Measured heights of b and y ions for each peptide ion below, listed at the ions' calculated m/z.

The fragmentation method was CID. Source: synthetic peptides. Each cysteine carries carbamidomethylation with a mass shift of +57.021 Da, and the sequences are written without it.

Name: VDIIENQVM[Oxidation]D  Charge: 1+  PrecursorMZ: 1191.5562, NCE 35
[380.149, 0.04] y3
[441.271, 0.06] b4
[508.207, 0.11] y4
[570.313, 0.10] b5
[622.250, 0.34] y5
[684.356, 0.11] b6
[751.293, 0.26] y6
[812.415, 0.59] b7
[864.377, 0.18] y7
[911.483, 1.00] b8
[977.461, 0.15] y8
[1058.519, 0.59] b9
[1092.488, 0.02] y9

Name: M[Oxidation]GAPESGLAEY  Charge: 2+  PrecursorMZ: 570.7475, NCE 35
[182.081, 0.31] y1
[205.064, 0.07] b2
[276.101, 0.16] b3
[311.124, 0.16] y2
[382.161, 0.54] y3
[495.245, 0.16] y4
[502.197, 0.62] b5
[552.266, 0.47] y5
[589.229, 0.11] b6
[639.298, 0.61] y6
[646.250, 0.04] b7
[759.334, 1.00] b8
[768.341, 0.05] y7
[830.371, 0.29] b9
[865.394, 0.15] y8
[936.431, 0.03] y9
[959.414, 0.71] b10

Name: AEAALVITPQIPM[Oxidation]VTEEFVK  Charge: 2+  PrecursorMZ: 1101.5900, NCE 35
[456.245, 0.05] b5
[522.292, 0.01] y4
[555.314, 0.13] b6
[651.335, 0.02] y5
[668.398, 0.12] b7
[717.371, 0.03] y12 2+
[752.383, 0.06] y6
[769.445, 0.21] b8
[851.451, 0.02] y7
[873.971, 0.03] y15 2+
[930.513, 0.02] y16 2+
[994.557, 0.06] b10
[1107.641, 0.01] b11
[1208.623, 0.04] y10
[1336.682, 0.02] y11
[1433.734, 1.00] y12
[1450.797, 0.02] b14
[1534.782, 0.45] y13
[1647.866, 0.21] y14
[1746.935, 0.04] y15

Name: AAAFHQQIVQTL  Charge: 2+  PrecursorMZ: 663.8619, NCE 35
[233.150, 0.17] y2
[313.656, 0.02] b6 2+
[361.187, 0.21] b4
[434.227, 0.04] b8 2+
[460.277, 0.15] y4
[483.761, 0.14] b9 2+
[498.246, 0.07] b5
[547.791, 0.30] b10 2+
[557.306, 0.04] y9 2+
[573.361, 0.05] y5
[592.825, 0.10] y10 2+
[598.315, 0.72] b11 2+
[626.305, 0.05] b6
[628.343, 0.05] y11 2+
[701.419, 0.01] y6
[754.363, 0.13] b7
[829.478, 0.02] y7
[867.447, 0.70] b8
[966.516, 1.00] b9
[1094.574, 0.50] b10
[1113.605, 0.01] y9

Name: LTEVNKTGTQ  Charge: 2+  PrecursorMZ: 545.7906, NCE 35
[215.139, 0.25] b2
[248.124, 0.06] y2
[305.146, 0.07] y3
[324.669, 0.01] y6 2+
[343.198, 0.02] b6 2+
[344.182, 0.20] b3
[406.193, 0.32] y4
[422.232, 0.01] b8 2+
[438.725, 0.16] y8 2+
[443.250, 0.33] b4
[472.756, 0.03] b9 2+
[489.249, 0.19] y9 2+
[534.288, 0.21] y5
[557.293, 0.06] b5
[648.331, 1.00] y6
[685.388, 0.18] b6
[747.400, 0.58] y7
[786.436, 0.12] b7
[843.457, 0.05] b8
[876.442, 0.79] y8
[944.505, 0.27] b9
[977.490, 0.04] y9

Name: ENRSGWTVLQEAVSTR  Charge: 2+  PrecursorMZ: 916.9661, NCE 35
[363.199, 0.02] y3
[400.194, 0.02] b3
[462.267, 0.02] y4
[487.226, 0.01] b4
[533.304, 0.12] y5
[650.818, 0.01] b11 2+
[662.347, 0.03] y6
[686.336, 0.02] b12 2+
[730.327, 0.02] b6
[735.870, 0.01] b13 2+
[790.405, 0.05] y7
[795.423, 0.05] y14 2+
[829.910, 0.02] b15 2+
[831.374, 0.03] b7
[852.445, 1.00] y15 2+
[903.489, 0.09] y8
[930.443, 0.03] b8
[1002.558, 0.07] y9
[1043.527, 0.04] b9
[1103.605, 0.10] y10
[1171.585, 0.06] b10
[1289.685, 0.03] y11
[1300.628, 0.12] b11
[1346.706, 0.06] y12
[1371.665, 0.03] b12
[1433.738, 0.11] y13
[1470.734, 0.04] b13
[1557.766, 0.02] b14
[1658.813, 0.04] b15

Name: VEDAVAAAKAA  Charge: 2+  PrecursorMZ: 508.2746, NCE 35
[161.092, 0.20] y2
[229.118, 0.35] b2
[289.187, 0.35] y3
[344.145, 0.25] b3
[360.224, 0.43] y4
[394.219, 0.03] y9 2+
[415.182, 0.53] b4
[428.232, 0.64] b9 2+
[431.261, 0.61] y5
[458.740, 0.13] y10 2+
[463.751, 1.00] b10 2+
[502.298, 0.82] y6
[514.251, 0.15] b5
[585.288, 0.41] b6
[601.367, 0.42] y7
[656.325, 0.40] b7
[672.404, 0.15] y8
[727.362, 0.76] b8
[787.431, 0.79] y9
[855.457, 0.71] b9
[916.473, 0.04] y10
[926.494, 0.21] b10

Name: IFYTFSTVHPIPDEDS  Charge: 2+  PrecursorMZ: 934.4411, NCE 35
[350.119, 0.01] y3
[424.223, 0.04] b3
[504.735, 0.04] y9 2+
[525.271, 0.04] b4
[562.199, 0.65] y5
[653.845, 0.07] b11 2+
[672.339, 0.08] b5
[675.283, 0.02] y6
[702.372, 0.19] b12 2+
[759.371, 0.06] b6
[772.336, 0.09] y7
[804.365, 0.15] y14 2+
[824.406, 0.13] b14 2+
[860.419, 0.09] b7
[877.899, 0.09] y15 2+
[881.920, 0.24] b15 2+
[909.395, 0.29] y8
[959.487, 0.04] b8
[1008.463, 0.06] y9
[1096.546, 0.08] b9
[1109.511, 0.17] y10
[1196.543, 0.27] y11
[1306.683, 1.00] b11
[1343.611, 0.07] y12
[1444.659, 0.11] y13
[1518.763, 0.05] b13
[1607.722, 0.03] y14

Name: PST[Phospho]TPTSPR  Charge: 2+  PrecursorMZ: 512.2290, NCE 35
[175.119, 0.01] y1
[185.092, 0.10] b2
[272.172, 0.09] y2
[279.156, 0.28] y5 2+
[359.204, 0.06] y3
[366.106, 0.21] b3
[420.187, 0.02] y7 2+
[460.251, 0.06] y4
[463.703, 0.31] y8 2+
[467.154, 0.11] b4
[557.304, 1.00] y5
[658.352, 0.39] y6
[665.254, 0.01] b6
[839.366, 0.03] y7
[926.398, 0.05] y8

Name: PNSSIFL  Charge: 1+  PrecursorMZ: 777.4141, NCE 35
[279.170, 0.04] y2
[299.135, 0.54] b3
[386.167, 0.19] b4
[392.254, 0.02] y3
[499.251, 0.76] b5
[566.318, 0.07] y5
[646.320, 1.00] b6
[680.361, 0.02] y6

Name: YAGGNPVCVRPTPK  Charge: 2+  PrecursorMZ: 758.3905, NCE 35
[235.108, 0.02] b2
[244.166, 0.05] y2
[292.129, 0.02] b3
[349.151, 0.01] b4
[429.237, 0.02] y7 2+
[442.266, 0.05] y4
[463.194, 0.12] b5
[527.297, 0.10] y9 2+
[537.761, 0.02] b10 2+
[560.246, 0.03] b6
[584.319, 0.12] y10 2+
[586.287, 0.02] b11 2+
[598.367, 0.25] y5
[612.830, 0.11] y11 2+
[636.811, 0.03] b12 2+
[641.340, 0.51] y12 2+
[659.315, 0.06] b7
[676.859, 0.13] y13 2+
[685.338, 0.10] b13 2+
[697.436, 0.16] y6
[819.345, 0.04] b8
[857.466, 0.37] y7
[918.414, 0.06] b9
[956.535, 0.09] y8
[1053.587, 1.00] y9
[1074.515, 0.18] b10
[1167.630, 0.04] y10
[1171.568, 0.02] b11
[1224.652, 0.02] y11
[1272.615, 0.13] b12
[1281.673, 0.06] y12
[1352.710, 0.01] y13
[1369.668, 0.10] b13

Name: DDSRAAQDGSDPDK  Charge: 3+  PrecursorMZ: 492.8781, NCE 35
[147.113, 0.02] y1
[231.061, 0.21] b2
[262.140, 0.13] y2
[273.119, 0.02] b5 2+
[308.638, 0.13] b6 2+
[318.093, 0.11] b3
[359.193, 0.40] y3
[367.154, 0.09] y7 2+
[372.667, 0.36] b7 2+
[430.181, 0.38] b8 2+
[431.183, 0.38] y8 2+
[458.691, 0.26] b9 2+
[466.701, 0.21] y9 2+
[474.194, 1.00] b4
[502.220, 0.19] y10 2+
[545.231, 0.19] b5
[559.721, 0.28] b11 2+
[561.251, 0.15] y5
[580.271, 0.11] y11 2+
[608.247, 0.28] b12 2+
[616.269, 0.38] b6
[618.273, 0.36] y6
[623.787, 0.43] y12 2+
[665.761, 0.13] b13 2+
[681.300, 0.02] y13 2+
[733.300, 0.62] y7
[744.327, 0.11] b7
[861.358, 0.02] y8

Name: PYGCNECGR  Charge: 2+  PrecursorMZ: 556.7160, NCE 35
[175.119, 0.01] y1
[232.140, 0.03] y2
[261.123, 0.16] b2
[318.145, 0.05] b3
[392.171, 0.12] y3
[398.147, 0.04] y6 2+
[426.658, 0.02] y7 2+
[478.175, 0.06] b4
[508.190, 0.26] y8 2+
[521.214, 0.13] y4
[592.218, 0.03] b5
[635.257, 0.15] y5
[721.261, 0.07] b6
[795.287, 0.10] y6
[852.309, 1.00] y7
[881.292, 0.06] b7
[1015.372, 0.15] y8